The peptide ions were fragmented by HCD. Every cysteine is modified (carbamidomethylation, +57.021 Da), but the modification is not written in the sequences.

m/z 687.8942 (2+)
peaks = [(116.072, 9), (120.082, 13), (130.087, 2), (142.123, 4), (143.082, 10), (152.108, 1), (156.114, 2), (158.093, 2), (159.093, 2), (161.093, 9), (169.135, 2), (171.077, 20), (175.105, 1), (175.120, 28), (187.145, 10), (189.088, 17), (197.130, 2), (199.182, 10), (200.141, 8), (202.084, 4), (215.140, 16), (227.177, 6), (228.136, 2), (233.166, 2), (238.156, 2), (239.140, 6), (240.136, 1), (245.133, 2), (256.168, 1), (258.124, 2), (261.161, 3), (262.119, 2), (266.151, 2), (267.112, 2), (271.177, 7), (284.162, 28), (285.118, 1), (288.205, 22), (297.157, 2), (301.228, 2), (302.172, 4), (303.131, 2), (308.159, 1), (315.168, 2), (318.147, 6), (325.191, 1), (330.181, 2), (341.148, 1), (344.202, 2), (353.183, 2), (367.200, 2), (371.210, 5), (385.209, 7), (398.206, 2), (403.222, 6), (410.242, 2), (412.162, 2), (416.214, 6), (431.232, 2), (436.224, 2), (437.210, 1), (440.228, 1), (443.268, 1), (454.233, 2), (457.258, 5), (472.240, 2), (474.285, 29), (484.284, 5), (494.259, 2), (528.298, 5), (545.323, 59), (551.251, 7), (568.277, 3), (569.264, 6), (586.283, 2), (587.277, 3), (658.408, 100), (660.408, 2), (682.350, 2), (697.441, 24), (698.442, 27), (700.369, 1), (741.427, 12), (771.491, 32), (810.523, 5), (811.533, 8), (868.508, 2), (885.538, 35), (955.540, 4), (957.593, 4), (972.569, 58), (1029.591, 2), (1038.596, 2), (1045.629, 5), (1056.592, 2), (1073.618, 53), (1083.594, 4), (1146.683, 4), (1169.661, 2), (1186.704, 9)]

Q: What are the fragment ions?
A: y1 +R = 175.120; y2 +L = 288.205; y3 +W = 474.285; y4 +A = 545.323; y5 +I = 658.408; y6 +I = 771.491; y7 +N = 885.538; y7^2+ = 443.268; y8 +S = 972.569; y9 +T = 1073.618; y10 +L = 1186.704; b2 +ST = 189.088; b3 +L = 302.172; b4 +T = 403.222; y1-NH3 = 158.093; y2-NH3 = 271.177; y3-NH3 = 457.258; y4-NH3 = 528.298; y7-NH3 = 868.508; y8-NH3 = 955.540; y9-NH3 = 1056.592; b2-H2O = 171.077; b3-H2O = 284.162; b4-H2O = 385.209; b5-H2O = 472.240; b6-H2O = 586.283; a2 = 161.093; internal TL-CO = 187.145; internal TL-H2O = 197.130; internal II-CO = 199.182; internal NI-CO = 200.141; internal SN = 202.084; internal TL = 215.140; internal II = 227.177; internal NI = 228.136; internal AW = 258.124; internal TSN-H2O = 285.118; internal SNI-H2O = 297.157; internal TSN = 303.131; internal SNI = 315.168; internal IAW = 371.210; internal LTSN = 416.214; Imm-W = 159.093

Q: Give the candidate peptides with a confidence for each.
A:
1) STLTSNIIAWLR [0.99]

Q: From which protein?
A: Exocyst complex component 3 (EXOC3, O60645), residues 385 to 396.

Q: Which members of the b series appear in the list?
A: b2, b3 and b4.

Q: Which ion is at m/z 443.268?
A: The peak at m/z 443.268 is y7^2+: the last 7 residues (NIIAWLR), charge 2+.

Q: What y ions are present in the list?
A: y1, y2, y3, y4, y5, y6, y7, y8, y9 and y10.